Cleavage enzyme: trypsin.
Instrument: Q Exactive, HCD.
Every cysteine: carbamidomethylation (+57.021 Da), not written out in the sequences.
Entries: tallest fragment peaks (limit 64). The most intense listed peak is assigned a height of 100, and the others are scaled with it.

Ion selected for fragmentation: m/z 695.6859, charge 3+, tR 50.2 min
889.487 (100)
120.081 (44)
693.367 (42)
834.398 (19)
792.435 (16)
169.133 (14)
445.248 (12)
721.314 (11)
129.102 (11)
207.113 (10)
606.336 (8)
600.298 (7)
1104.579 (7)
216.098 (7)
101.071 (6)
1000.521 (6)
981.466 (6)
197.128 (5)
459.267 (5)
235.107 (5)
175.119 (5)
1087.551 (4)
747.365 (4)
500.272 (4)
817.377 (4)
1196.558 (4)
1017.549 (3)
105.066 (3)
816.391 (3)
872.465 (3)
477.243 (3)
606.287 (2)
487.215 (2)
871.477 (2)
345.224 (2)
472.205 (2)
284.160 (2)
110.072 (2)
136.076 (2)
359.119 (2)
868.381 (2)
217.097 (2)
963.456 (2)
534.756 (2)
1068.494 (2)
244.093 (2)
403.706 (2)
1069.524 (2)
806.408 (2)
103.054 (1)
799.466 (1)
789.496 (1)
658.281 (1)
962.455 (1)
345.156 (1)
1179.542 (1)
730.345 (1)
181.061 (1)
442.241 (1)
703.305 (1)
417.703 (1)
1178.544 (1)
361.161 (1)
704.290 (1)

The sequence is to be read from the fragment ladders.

The precursor ion at m/z 695.6859 carries charge 3+, so its neutral mass is 2084.036 Da.

y ladder as read from the C-terminus, with water plus a proton (19.018) as the base:
y1 175.119: +156.101 = R
y3 345.224: +170.105 = possibly A + V, or G + L/I
y4 459.267: +114.043 = N
y5 606.336: +147.069 = F
y6 693.367: +87.031 = S
y7 792.435: +99.068 = V
y8 889.487: +97.052 = P
y9 1017.549: +128.062 = Q
y10 1104.579: +87.030 = S
How far from the last y ion to MH+? 980.46 = residues not identified by this step

b-ion series, N-terminus onward, starting at 1.007 (a proton):
b2 235.107: +234.100 = possibly A + Y, or F + S, or H + P
b4 477.243: +242.136 = possibly E + L/I, or K + N
b5 606.287: +129.044 = E
b6 721.314: +115.027 = D
b7 834.398: +113.084 = L/I
b8 981.466: +147.068 = F
b9 1068.494: +87.028 = S
b10 1196.558: +128.064 = Q

That gives <gap 234.100><gap 242.136>EDLFSQPVSFN<gap 170.105>R; these steps do not settle the rest. Mass does not tell L from I, so L stands for either.

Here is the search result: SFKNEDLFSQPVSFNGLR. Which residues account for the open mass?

Gap 234.100 -> SF (234.100)
Gap 242.136 -> KN (242.138)
Gap 170.105 -> GL (170.106)
Peptide mass: 2084.033 Da (calculated).

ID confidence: 99%
Peak labels: 101.071 = Q immonium, 120.081 = F immonium, 169.133 = int PV-CO, 175.119 = y_1, 197.128 = int PV, 207.113 = a_2, 216.098 = int SQ, 217.097 = b_2-H2O, 235.107 = b_2, 244.093 = int NE, 284.160 = int PVS, 345.224 = y_3, 359.119 = int NED, 361.161 = b_6^2, 417.703 = b_7^2, 442.241 = y_4-NH3, 445.248 = y_8^2, 459.267 = y_4, 472.205 = int NEDL, 477.243 = b_4, 487.215 = int KNED, 500.272 = y_9-H2O^2, 534.756 = b_9^2, 606.287 = b_5, 606.336 = y_5, 693.367 = y_6, 703.305 = b_6-H2O, 704.290 = b_6-NH3, 721.314 = b_6, 792.435 = y_7, 806.408 = a_7, 816.391 = b_7-H2O, 817.377 = b_7-NH3, 834.398 = b_7, 871.477 = y_8-H2O, 872.465 = y_8-NH3, 889.487 = y_8, 963.456 = b_8-H2O, 981.466 = b_8, 1000.521 = y_9-NH3, 1017.549 = y_9, 1068.494 = b_9, 1087.551 = y_10-NH3, 1104.579 = y_10, 1178.544 = b_10-H2O, 1179.542 = b_10-H2O+i, 1196.558 = b_10